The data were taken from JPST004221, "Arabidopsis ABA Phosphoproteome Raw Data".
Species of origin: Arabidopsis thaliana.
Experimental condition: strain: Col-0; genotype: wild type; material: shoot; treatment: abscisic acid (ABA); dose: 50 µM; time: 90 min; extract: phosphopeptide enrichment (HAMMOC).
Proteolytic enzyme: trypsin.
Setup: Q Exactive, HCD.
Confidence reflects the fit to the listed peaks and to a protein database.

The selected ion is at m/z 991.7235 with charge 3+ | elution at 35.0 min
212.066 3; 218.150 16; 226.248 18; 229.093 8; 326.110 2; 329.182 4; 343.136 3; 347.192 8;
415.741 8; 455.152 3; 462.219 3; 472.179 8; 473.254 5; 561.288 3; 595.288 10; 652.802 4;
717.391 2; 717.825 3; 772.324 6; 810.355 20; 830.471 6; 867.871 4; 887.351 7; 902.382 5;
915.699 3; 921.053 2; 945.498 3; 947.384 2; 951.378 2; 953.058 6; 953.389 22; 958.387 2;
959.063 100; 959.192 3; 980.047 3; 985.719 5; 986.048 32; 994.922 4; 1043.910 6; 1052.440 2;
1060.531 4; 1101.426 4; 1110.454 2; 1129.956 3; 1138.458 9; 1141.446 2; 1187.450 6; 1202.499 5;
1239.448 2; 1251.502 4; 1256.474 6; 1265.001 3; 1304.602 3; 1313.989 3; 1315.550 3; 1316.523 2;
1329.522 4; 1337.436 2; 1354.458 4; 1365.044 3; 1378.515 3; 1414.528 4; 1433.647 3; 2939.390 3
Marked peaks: y2 = 218.150 | y3 = 347.192 | y4 = 462.219 | y5 = 561.288 | y6 = 717.391 | y7 = 830.471 | y7++ = 415.741 | y8 = 945.498 | y8++ = 473.254 | y9 = 1060.531 | y10++ = 595.288 | y11 = 1304.602 | y11++ = 652.802 | y12 = 1433.647 | y14++ = 810.355 | y15++ = 867.871 | y16++ = 951.378 | y18++ = 1043.910 | y19++ = 1101.426 | y21++ = 1187.450 | y22++ = 1251.502 | y24+++ = 915.699 | b2 = 229.093 | b3 = 343.136 | b4 = 472.179 | b7 = 772.324 | b8 = 887.351 | b9 = 958.387 | b12 = 1354.458 | b22++ = 1256.474 | b23++ = 1313.989 | b24++ = 1378.515 | y3-H2O = 329.182 | y16-H3PO4++ = 902.382 | y18-H3PO4++ = 994.922 | y19-H3PO4++ = 1052.440 | y21-H3PO4++ = 1138.458 | y22-H3PO4++ = 1202.499 | b2-NH3 = 212.066 | b3-NH3 = 326.110 | b4-NH3 = 455.152 | b11-H3PO4 = 1141.446 | b12-NH3 = 1337.436 | b23-H3PO4++ = 1265.001 | b24-H3PO4++ = 1329.522 | b25-H3PO4++ = 1365.044 | parent-H3PO4+++ = 959.063 | parent-H2O+++ = 985.719 | parent-NH3+++ = 986.048
Likeliest peptide: NNNEKGDDANS(ph)DGEEDEDDLRVDEAK
Chance of being right: 99%
Competing matches: nothing close
Elemental formula: C111H174N35O59P | Precursor error: +1.9 ppm | Matched intensity: 82% | Bond coverage: 21 of 25 | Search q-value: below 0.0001